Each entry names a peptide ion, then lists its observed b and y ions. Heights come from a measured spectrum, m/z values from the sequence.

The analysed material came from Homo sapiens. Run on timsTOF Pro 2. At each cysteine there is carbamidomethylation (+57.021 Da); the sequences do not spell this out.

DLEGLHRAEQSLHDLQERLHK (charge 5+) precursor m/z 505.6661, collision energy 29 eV
358.161 87 = b3
462.275 68 = y7++
519.788 64 = y8++
588.318 86 = y9++
665.325 74 = b6
675.344 75 = b12++
682.399 48 = y5
688.376 86 = y11++
810.458 26 = y6
892.464 80 = b8
923.542 52 = y7
1038.569 100 = y8
1055.567 49 = y17++
1064.530 57 = b18++
1149.565 7 = b10

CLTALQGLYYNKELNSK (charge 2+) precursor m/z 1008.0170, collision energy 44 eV
687.349 66 = b6
744.371 47 = b7
832.452 100 = y7
995.516 17 = y8
1158.579 52 = y9
1183.582 28 = b10
1328.684 44 = y11
1456.743 7 = y12
1640.864 34 = y14

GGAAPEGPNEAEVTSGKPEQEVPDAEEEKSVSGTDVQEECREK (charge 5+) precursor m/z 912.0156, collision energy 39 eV
257.124 47 = b4
354.177 36 = b5
483.220 25 = b6
540.241 45 = b7
776.866 57 = b17++
812.368 44 = y14++
940.936 33 = y16++
1005.458 100 = y17++
1077.499 59 = y8
1211.537 46 = y21++

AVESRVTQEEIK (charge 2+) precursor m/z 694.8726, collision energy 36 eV
260.197 26 = y2
389.239 22 = y3
518.282 100 = y4
743.405 78 = b7
846.457 25 = y7
871.463 21 = b8
1000.506 63 = b9
1089.590 39 = y9
1129.548 60 = b10
1218.632 38 = y10
1242.632 43 = b11
1317.701 7 = y11

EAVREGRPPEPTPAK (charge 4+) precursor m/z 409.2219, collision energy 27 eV
218.150 85 = y2
315.203 100 = y3
416.250 7 = y4
456.257 71 = b4
496.767 73 = b9++
496.780 81 = y9++
513.303 37 = y5
525.291 100 = y10++
561.289 89 = b10++
589.812 89 = y11++
642.346 7 = y6
660.339 49 = b12++
667.862 65 = y12++
739.398 46 = y7
798.422 53 = b7
836.451 16 = y8

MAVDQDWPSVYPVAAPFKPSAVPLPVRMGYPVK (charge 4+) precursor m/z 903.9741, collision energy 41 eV
417.180 47 = b4
545.239 39 = b5
628.863 45 = y11++
660.266 60 = b6
757.432 45 = y14++
805.958 68 = y15++
846.345 34 = b7
943.398 28 = b8
943.540 100 = y17++
992.066 38 = y18++
1027.585 43 = y19++
1030.430 19 = b9
1046.582 6 = y9
1159.666 26 = y10
1161.164 43 = y22++
1256.718 29 = y11
1292.562 23 = b11
1335.746 45 = y25++
1384.272 28 = y26++
1534.825 34 = y28++
1610.909 20 = y15

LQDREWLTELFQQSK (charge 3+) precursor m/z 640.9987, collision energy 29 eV
234.145 35 = y2
242.150 19 = b2
321.664 12 = b5++
362.203 45 = y3
375.711 27 = y6++
414.704 35 = b6++
440.232 26 = y7++
471.246 25 = b7++
490.262 94 = y4
490.756 59 = y8++
513.278 22 = b4
521.769 11 = b8++
547.298 26 = y9++
586.291 71 = b9++
637.330 95 = y5
640.338 24 = y10++
642.321 22 = b5
642.833 54 = b10++
716.367 14 = b11++
750.414 100 = y6
780.396 14 = b12++
782.910 18 = y12++
828.400 86 = b6
840.423 24 = y13++
844.426 22 = b13++
879.457 39 = y7
887.942 10 = b14++
904.452 8 = y14++
941.484 44 = b7
980.505 46 = y8
1042.532 33 = b8
1093.589 23 = y9
1171.574 17 = b9
1284.658 10 = b10
1431.727 16 = b11

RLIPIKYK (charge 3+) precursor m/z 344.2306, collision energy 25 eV
270.192 81 = b2
310.176 89 = y2
383.277 93 = b3
438.271 83 = y3
551.355 86 = y4
593.413 100 = b5
648.408 96 = y5

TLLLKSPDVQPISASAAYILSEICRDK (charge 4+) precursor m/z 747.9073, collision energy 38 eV
328.223 67 = b3
418.241 61 = y3
434.761 59 = b8++
569.402 55 = b5
648.834 55 = y10++
656.434 66 = b6
763.388 80 = y13++
798.906 66 = y14++
842.422 83 = y15++
868.514 71 = b8
898.964 90 = y16++
907.430 88 = y7
947.491 100 = y17++
967.582 76 = b9
1020.514 78 = y8
1095.641 39 = b10
1133.598 35 = y9
1167.094 70 = y21++
1296.662 38 = y10
1367.699 59 = y11
1525.768 52 = y13